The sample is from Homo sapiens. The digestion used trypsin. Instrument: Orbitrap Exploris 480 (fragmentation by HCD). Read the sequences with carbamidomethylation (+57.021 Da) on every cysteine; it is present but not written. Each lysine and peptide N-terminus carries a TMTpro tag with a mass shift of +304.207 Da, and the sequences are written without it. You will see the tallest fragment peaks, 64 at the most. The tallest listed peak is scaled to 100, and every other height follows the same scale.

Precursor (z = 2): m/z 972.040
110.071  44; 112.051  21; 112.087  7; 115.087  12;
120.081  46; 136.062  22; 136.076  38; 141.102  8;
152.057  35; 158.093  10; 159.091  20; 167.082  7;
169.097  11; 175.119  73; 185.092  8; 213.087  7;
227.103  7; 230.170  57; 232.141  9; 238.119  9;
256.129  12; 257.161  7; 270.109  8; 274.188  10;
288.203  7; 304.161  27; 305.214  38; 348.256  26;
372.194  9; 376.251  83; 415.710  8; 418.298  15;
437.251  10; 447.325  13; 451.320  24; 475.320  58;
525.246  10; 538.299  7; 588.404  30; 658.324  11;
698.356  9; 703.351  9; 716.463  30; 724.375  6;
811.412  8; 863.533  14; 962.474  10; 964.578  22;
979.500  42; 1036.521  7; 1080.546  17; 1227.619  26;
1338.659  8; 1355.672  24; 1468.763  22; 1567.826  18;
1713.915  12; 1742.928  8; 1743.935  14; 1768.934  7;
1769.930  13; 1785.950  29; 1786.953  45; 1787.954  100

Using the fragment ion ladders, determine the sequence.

Precursor m/z = 972.040, charge = 2+, neutral mass = 1942.065 Da.

y ladder, read from the C-terminal end, beginning with water plus a proton (19.018):
y1 175.119: +156.101 = R
y2 274.188: +99.069 = V
y3 437.251: +163.063 = Y
y4 538.299: +101.048 = T
y5 724.375: +186.076 = W
y6 811.412: +87.037 = S
y8 979.500: +168.088 = possibly A + P
y9 1080.546: +101.046 = T
y10 1227.619: +147.073 = F
y11 1355.672: +128.053 = Q
y12 1468.763: +113.091 = L/I
y13 1567.826: +99.063 = V
The gap from the last y ion to the whole peptide (MH+) is 375.25, which corresponds to A with the terminal +304.21

The b series goes from the N-terminus, and its starting value is a proton (1.007):
b1 376.251: +375.244 = A with the terminal +304.21
b2 475.320: +99.069 = V
b3 588.404: +113.084 = L/I
b4 716.463: +128.059 = Q
b5 863.533: +147.070 = F
b6 964.578: +101.045 = T

Together the steps give AVLQFT<168.088>SWTYVR, with each open stretch written as its mass. Leu and Ile weigh the same, so both are written L.

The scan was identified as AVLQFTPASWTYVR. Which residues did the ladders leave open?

PA accounts for the 168.088 gap (calc. 168.090).
Total: 1942.064 Da calculated, 1942.065 Da from the precursor.

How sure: 0.99
Marked peaks: imm R-NH3 112.09, imm F 120.08, imm Y 136.08, internal PA-CO 141.10, y1-NH3 158.09, imm W 159.09, internal PA 169.10, y1 175.12, internal PAS-H2O 238.12, internal PAS 256.13, y2-NH3 257.16, y2 274.19, tag ion 305.21, a1 348.26, b1 376.25, y3 437.25, a2 447.33, b2 475.32, y4 538.30, b3 588.40, b4 716.46, y5 724.38, y6 811.41, b5 863.53, y8-NH3 962.47, b6 964.58, y8 979.50, y9 1080.55, y10 1227.62, y11-NH3 1338.66, y11 1355.67, y12 1468.76, y13 1567.83